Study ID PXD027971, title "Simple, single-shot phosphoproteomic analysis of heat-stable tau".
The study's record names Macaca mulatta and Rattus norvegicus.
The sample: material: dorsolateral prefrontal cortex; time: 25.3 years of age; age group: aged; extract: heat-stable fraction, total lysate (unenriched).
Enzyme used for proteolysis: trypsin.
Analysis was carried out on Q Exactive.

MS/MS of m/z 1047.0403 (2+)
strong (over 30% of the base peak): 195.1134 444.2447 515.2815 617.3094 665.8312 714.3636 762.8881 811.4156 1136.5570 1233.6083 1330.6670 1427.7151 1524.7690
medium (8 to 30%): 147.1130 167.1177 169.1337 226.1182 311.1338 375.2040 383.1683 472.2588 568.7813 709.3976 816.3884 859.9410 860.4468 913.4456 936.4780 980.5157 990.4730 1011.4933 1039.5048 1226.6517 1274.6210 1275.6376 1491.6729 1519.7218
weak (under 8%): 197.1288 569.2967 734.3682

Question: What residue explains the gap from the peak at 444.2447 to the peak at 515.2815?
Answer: The gap is 71.0368, which matches alanine (A), residue mass 71.0371.

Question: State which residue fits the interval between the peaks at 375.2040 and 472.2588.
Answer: A residue mass of 97.0528, that of proline (P), matches the observed gap of 97.0548.

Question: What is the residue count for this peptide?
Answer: 21 residues in total.

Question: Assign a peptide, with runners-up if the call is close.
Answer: VFQPPPPPPPPAPSGDAPAEK
Certainty: 99%

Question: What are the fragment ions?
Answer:
147.11: y1
444.24: y4
515.28: y5
1039.50: y11
1136.56: y12
568.78: y12(2+)
1233.61: y13
617.31: y13(2+)
1330.67: y14
665.83: y14(2+)
1427.72: y15
714.36: y15(2+)
1524.77: y16
762.89: y16(2+)
811.42: y17(2+)
859.94: y18(2+)
375.20: b3
472.26: b4
167.12: PP-CO internal
195.11: PP internal
226.12: QP internal
860.45: y18(2+) iso1

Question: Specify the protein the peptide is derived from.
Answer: Protein phosphatase 1 regulatory subunit 9B (PPP1R9B, F7G993, Macaca mulatta), residues 250 to 270.

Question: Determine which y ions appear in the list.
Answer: y1, y4, y5, y11, y12, y13, y14, y15, y16, y17 and y18.

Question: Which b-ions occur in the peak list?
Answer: b3 and b4.

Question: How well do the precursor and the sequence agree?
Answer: The expected m/z is 1047.0387, making the error +1.5 ppm.